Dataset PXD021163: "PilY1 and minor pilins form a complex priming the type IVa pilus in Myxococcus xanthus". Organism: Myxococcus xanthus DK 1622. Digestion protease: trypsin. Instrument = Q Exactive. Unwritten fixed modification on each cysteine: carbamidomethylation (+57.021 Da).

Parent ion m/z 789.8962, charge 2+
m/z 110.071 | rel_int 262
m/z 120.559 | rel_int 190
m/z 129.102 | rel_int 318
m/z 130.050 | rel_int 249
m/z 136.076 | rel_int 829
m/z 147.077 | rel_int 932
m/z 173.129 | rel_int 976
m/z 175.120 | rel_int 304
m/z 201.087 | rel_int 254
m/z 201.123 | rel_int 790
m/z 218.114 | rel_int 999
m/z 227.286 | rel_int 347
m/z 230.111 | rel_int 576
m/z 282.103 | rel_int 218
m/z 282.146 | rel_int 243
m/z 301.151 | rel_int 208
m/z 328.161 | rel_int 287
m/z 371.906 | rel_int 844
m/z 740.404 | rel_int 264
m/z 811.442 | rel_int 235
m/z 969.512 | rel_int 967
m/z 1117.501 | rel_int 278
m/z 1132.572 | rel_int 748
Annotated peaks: 147.077 y_1; 218.114 y_2; 740.404 b_6; 811.442 b_7; 969.512 b_9; 1132.572 b_10; 130.050 y_1-17; 201.087 y_2-17; 328.161 y_3-18; 230.111 internal TQ; 301.151 internal TQA; 136.076 imm(Y)
Likeliest peptide: QLRDQVASAYTQAQ - highly likely
Precursor mass error: -1.2 ppm; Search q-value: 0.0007; Source protein: Ferric siderophore ABC transporter periplasmic ferric siderophore-binding protein (MXAN_0687, Q1DEG8); Protein positions: 288-301; Neutral mass: 1577.778 Da